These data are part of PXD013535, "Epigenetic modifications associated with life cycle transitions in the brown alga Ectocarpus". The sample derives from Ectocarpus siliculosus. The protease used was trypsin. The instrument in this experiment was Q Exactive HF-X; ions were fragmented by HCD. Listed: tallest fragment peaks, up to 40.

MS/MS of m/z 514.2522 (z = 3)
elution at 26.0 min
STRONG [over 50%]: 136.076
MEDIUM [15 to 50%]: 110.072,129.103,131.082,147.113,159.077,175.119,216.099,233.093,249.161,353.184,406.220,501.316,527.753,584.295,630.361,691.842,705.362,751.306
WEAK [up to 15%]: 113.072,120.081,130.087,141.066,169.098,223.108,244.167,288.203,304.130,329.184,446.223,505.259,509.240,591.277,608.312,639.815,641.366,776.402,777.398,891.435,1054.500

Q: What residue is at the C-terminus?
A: Lysine, written K.

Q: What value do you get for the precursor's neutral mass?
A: Applying (m/z − 1.00728) × 3 yields 1539.735 Da.

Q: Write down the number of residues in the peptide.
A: 13 residues.

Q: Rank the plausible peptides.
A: GTSQLYNM(ox)ETRPK
Probability correct: 99%

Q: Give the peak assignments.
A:
129.103 y1-18
130.087 y1-17
131.082 a2
136.076 imm. Y
141.066 b2-18
147.113 y1
159.077 b2
216.099 int. SQ
244.167 y2
329.184 int. SQL
446.223 y7^2
501.316 y4
527.753 y8^2
584.295 y9^2
630.361 y5
639.815 y10-17^2
691.842 y11^2
777.398 y6
891.435 y7
1054.500 y8
Likely co-fragmented peptide: YSAPVASGM(ox)K, 2+, precursor 513.75. Ions: y5 509.240, y6 608.312, y7 705.362, y8 776.402